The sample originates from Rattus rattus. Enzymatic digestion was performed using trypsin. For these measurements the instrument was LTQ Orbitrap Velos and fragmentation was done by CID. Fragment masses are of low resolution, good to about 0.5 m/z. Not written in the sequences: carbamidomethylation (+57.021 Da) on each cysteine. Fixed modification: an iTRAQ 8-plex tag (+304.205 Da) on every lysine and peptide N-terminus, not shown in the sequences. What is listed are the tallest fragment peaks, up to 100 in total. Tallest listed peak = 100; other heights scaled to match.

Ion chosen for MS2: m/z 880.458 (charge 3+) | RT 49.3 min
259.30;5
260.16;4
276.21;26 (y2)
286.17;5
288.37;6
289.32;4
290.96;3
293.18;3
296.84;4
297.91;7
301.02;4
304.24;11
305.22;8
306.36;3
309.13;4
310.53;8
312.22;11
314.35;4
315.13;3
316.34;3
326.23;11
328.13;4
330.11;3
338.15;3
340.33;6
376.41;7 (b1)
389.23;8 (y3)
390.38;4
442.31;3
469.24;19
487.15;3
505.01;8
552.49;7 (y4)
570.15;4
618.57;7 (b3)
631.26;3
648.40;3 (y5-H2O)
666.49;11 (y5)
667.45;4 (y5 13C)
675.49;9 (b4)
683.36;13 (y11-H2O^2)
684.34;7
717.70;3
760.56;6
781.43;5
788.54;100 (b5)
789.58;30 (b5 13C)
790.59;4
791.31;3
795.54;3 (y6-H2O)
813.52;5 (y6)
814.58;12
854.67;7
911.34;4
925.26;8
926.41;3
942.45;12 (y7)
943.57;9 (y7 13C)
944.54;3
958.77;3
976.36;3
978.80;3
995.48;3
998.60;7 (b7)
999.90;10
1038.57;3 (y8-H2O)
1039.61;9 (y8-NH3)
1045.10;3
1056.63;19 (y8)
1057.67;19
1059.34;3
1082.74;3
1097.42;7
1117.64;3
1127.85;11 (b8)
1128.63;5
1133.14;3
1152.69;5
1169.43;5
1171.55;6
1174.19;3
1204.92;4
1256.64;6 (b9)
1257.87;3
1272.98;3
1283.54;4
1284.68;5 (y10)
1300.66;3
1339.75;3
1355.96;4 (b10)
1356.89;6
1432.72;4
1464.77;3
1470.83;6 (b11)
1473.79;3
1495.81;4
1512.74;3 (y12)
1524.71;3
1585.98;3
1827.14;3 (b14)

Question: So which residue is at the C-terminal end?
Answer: Arginine, i.e. R.

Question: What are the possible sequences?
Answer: AELGIPLEEVDLNEM(ox)NYLTR
Match confidence: 0.99

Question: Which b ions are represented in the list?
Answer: b1, b3, b4, b5, b7, b8, b9, b10, b11 and b14.